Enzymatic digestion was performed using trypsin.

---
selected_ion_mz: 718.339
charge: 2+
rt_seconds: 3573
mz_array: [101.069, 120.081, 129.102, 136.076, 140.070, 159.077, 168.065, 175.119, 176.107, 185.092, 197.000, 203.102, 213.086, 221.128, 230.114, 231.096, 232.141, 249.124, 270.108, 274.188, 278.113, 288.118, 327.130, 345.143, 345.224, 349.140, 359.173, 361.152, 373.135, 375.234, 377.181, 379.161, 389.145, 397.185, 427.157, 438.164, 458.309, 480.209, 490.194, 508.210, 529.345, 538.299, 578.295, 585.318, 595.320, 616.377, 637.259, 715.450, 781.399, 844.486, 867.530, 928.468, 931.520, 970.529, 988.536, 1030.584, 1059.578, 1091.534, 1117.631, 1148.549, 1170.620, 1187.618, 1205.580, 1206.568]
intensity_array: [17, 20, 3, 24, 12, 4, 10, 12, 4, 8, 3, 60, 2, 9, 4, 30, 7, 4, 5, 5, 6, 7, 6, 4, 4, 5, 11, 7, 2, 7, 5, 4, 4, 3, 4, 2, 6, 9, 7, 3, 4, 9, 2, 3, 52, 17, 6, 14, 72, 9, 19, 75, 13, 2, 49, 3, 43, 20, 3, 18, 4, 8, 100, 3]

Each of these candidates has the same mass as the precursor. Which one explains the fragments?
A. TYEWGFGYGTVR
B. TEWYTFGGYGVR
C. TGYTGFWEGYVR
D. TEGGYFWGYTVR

Pick D, TEGGYFWGYTVR. b and y ions matched: 5 for A, 4 for B, 4 for C and 14 for D.

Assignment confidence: 99%
Peak annotations:
imm. F 120.081
imm. Y 136.076
y1 175.119
a2 203.102
b2-H2O 213.086
b2 231.096
b3-H2O 270.108
y2 274.188
internal GGY 278.113
b3 288.118
b4-H2O 327.130
b4 345.143
y3 375.234
a5 480.209
b5-H2O 490.194
b5 508.210
y4 538.299
y5-NH3 578.295
y5 595.320
b6-H2O 637.259
y6 781.399
y7 928.468
y8 1091.534
y9 1148.549
y10 1205.580